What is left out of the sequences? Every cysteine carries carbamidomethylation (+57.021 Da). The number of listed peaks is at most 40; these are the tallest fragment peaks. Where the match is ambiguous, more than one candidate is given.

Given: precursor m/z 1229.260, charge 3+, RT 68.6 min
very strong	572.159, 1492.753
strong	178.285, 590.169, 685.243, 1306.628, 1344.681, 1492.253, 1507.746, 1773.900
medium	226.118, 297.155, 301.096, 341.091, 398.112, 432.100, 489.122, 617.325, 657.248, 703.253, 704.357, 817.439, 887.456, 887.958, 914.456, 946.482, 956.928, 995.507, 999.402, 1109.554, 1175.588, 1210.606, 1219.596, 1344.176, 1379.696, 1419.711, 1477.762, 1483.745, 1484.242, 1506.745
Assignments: y5 at 617.325 | y6 at 704.357 | y7 at 817.439 | y8 at 946.482 | y10 at 1219.596 | y11 at 1306.628 | y12 at 1419.711 | y13 at 1506.745 | y16 at 1773.900 | y16++ at 887.456 | y25++ at 1344.176 | y26++ at 1379.696 | y28++ at 1492.253 | b3 at 432.100 | b4 at 489.122 | b5 at 590.169 | b6 at 703.253 | b9 at 999.402 | b18++ at 956.928 | y28-NH3++ at 1483.745 | b5-H2O at 572.159 | b6-H2O at 685.243 | internal PQ at 226.118 | internal PQA at 297.155 | y16++ isotope at 887.958 | y25++ isotope at 1344.681 | y28-NH3++ isotope at 1484.242 | y28++ isotope at 1492.753 | y13 isotope at 1507.746
Call: [-17.0265]-QCCGTLPQAPSGKDAEKTPAVSISCLELSNNLEK, probability 90%
Mods: cyclisation to pyroglutamate on the N-terminus
Share of listed intensity explained: 82%
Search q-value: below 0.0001
From protein: Proton-coupled zinc antiporter SLC30A1 (SLC30A1, Q9Y6M5)
Residues: 445-478
Organism: Homo sapiens
Precursor neutral mass: 3684.758 Da
Order not fixed by the main ion series: Q1-C3, P7-Q8, P10-T18, P19-V21, C25-L26, N30-K34

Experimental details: Source species: Homo sapiens. Recorded for this sample: strain: U2OS; material: cells; genotype: overexpression of TMEM55B-GFP; extract: GFP immunoprecipitation, gel bands. Protease: trypsin. Instrument: Orbitrap Fusion Lumos; fragmentation: HCD.